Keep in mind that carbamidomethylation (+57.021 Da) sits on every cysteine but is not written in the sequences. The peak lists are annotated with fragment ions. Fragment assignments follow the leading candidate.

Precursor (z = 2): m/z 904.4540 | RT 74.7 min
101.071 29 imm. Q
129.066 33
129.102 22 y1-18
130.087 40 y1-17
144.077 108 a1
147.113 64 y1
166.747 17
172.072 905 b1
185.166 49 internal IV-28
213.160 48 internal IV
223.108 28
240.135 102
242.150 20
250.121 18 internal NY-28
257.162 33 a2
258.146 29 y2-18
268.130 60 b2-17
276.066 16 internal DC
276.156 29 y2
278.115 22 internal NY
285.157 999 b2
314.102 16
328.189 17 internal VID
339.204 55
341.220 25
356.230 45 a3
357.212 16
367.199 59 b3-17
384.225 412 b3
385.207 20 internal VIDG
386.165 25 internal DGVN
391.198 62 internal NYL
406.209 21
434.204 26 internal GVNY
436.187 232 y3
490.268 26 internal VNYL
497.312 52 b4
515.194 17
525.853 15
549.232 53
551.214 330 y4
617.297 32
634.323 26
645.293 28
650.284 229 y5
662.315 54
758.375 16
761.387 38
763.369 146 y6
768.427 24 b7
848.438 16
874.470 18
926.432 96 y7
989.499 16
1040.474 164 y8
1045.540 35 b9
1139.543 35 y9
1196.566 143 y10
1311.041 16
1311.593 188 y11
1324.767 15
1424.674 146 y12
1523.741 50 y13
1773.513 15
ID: (carb)-QIVIDGVNYLVDCEK
ID confidence: almost certain
Modifications: carbamylation on the N-terminus
Calculated mass: 1806.8822 Da
Explained intensity: 88%
From protein: Creatine kinase S-type, mitochondrial (CKMT2, P17540)
Taxon: Homo sapiens
Observed mass: 1806.893 Da

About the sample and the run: This one is from Homo sapiens. The sample: clinical group: histologically normal; time: adult; material: heart; extract: basic reversed-phase peptide fractionation; method: basic reversed-phase fractionation, LTQ Orbitrap Velos; fraction: 26. Precursor fragmentation: HCD.